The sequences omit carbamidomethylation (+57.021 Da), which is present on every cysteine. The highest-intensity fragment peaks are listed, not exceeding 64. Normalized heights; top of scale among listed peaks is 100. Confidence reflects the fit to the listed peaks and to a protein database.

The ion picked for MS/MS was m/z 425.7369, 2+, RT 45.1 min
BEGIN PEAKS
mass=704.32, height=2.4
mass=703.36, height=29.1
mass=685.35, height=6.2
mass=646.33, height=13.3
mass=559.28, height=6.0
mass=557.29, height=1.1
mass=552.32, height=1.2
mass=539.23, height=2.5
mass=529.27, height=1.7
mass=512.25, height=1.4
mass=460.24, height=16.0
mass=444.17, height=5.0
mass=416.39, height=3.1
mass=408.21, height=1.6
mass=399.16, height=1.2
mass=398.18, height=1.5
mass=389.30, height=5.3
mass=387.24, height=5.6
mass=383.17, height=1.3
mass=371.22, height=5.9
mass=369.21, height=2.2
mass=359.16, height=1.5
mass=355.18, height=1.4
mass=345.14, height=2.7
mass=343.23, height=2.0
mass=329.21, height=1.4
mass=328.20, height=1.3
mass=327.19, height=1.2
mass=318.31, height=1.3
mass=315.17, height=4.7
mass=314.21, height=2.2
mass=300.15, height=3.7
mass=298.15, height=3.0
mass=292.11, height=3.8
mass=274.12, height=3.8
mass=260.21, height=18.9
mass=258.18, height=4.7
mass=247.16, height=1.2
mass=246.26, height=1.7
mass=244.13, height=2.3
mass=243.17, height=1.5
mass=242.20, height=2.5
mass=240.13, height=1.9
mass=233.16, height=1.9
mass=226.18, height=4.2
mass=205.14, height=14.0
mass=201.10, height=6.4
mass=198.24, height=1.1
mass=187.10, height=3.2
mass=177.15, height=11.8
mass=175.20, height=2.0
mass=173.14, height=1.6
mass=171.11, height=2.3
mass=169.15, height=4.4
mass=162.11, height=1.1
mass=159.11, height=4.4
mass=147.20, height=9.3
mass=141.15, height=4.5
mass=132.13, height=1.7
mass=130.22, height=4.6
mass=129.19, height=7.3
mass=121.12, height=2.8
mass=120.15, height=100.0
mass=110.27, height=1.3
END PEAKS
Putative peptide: FGSVAELK [near certain]
Modified residues: none
Calculated monoisotopic mass: 849.4596 Da
Precursor error: -0.4 ppm
Cleavages seen: 7 of 7
Residues the ladder does not order: none
Annotation: 147.20 [y1]; 260.21 [y2]; 389.30 [y3]; 460.24 [y4]; 559.28 [y5]; 646.33 [y6]; 703.36 [y7]; 205.14 [b2]; 292.11 [b3]; 704.32 [b7]; 129.19 [y1-H2O]; 242.20 [y2-H2O]; 371.22 [y3-H2O]; 685.35 [y7-H2O]; 187.10 [b2-H2O]; 274.12 [b3-H2O]; 444.17 [b5-H2O]; 177.15 [a2]

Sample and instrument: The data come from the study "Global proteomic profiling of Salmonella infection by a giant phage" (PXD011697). Source species: Salmonella phage SPN3US. Experimental condition: material: cells; medium: M9CA medium with glucose. The digestion used trypsin. Measurements were performed with Orbitrap Fusion Lumos as the instrument. Fragment masses are of low resolution, good to about 0.5 m/z.